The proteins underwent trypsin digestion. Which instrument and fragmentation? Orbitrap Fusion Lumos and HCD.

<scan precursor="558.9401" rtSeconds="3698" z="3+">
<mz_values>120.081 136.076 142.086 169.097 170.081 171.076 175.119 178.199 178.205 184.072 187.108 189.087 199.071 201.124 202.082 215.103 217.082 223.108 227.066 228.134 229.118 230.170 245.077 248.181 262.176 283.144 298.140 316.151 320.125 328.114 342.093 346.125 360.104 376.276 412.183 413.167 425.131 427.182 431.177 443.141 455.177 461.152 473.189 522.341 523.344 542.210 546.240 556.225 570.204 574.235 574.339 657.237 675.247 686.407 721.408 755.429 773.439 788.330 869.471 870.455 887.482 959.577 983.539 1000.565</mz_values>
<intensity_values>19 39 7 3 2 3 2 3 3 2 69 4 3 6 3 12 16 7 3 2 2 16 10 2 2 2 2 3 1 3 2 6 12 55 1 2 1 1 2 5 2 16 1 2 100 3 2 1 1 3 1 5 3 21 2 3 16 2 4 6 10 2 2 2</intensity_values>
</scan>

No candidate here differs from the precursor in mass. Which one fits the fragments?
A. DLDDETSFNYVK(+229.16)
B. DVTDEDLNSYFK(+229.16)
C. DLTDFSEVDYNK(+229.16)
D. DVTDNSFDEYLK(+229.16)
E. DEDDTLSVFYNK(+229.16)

B = DVTDEDLNSYFK(+229.16). b and y ions that find a matching peak: 2 for A, 12 for B, 2 for C, 4 for D and 3 for E.

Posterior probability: 99%
Interpreted peaks: 523.34 is y2, 187.11 is a2, 376.28 is y1, 136.08 is imm Y, 686.41 is y3, 120.08 is imm F, 461.15 is int. TDED, 230.17 is whole tag, 773.44 is y4, 217.08 is int. TD, 360.10 is int. DED, 215.10 is b2, 245.08 is int. DE, 887.48 is y5, 870.46 is y5-NH3, 346.13 is int. TDE, 201.12 is int. VT, 657.24 is b6-H2O, 189.09 is int. TD-CO, 869.47 is y5-H2O, 202.08 is int. NS, 675.25 is b6, 199.07 is int. TD-H2O, 755.43 is y4-H2O, 227.07 is int. DE-H2O, 316.15 is b3, 542.21 is b5-H2O, 328.11 is int. TDE-H2O, 229.12 is int. DL, 342.09 is int. DED-H2O, 1000.57 is y6, 431.18 is b4, 228.13 is int. LN, 298.14 is b3-H2O, 413.17 is b4-H2O, 184.07 is int. NS-H2O, 788.33 is b7, 983.54 is y6-NH3, 262.18 is y2++, 473.19 is int. DEDL